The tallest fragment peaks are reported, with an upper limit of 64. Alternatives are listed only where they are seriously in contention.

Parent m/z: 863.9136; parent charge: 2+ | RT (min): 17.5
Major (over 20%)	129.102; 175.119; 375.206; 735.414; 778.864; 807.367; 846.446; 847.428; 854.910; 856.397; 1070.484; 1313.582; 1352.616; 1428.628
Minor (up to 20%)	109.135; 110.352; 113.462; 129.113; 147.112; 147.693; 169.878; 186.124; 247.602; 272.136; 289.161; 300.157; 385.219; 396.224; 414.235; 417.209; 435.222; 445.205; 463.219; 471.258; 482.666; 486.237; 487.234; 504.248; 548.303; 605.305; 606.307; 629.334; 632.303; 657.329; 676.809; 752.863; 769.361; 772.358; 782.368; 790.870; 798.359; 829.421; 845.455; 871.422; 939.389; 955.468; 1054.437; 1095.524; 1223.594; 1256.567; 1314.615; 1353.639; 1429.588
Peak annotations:
147.112	y1
375.206	y3
504.248	y4
632.303	y5
769.361	y6
856.397	y7
955.468	y8
1070.484	y9
1256.567	y10
1313.582	y11
1428.628	y12
778.864	y13 2+
807.367	y14 2+
414.235	b4
471.258	b5
657.329	b6
772.358	b7
871.422	b8
1095.524	b10
1223.594	b11
1352.616	b12
676.809	b12 2+
790.870	b14 2+
129.102	y1-H2O
486.237	y4-H2O
798.359	y14-H2O 2+
396.224	b4-H2O
629.334	a6
854.910	prec-H2O 2+
186.124	internal GK
Rank 1: LGKDGWDVSHQEPMK
Reliability: 0.99
Modified residues: none
Chemical formula: C75H115N21O24S
Mass error: -1.0 ppm
Share of listed intensity explained: 55%
Protein match: Non-specific serine/threonine protein kinase (Amuc_1769, B2UMN1)
Taxon: Akkermansia muciniphila

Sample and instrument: The material is from Akkermansia muciniphila ATCC BAA-835. Sample conditions: strain: MucT (ATCC BAA-835); material: cells; medium: basal medium; treatment: vehicle control; time: 21 h. The digestion used trypsin. MS/MS on Orbitrap Exploris 480, fragmentation by HCD.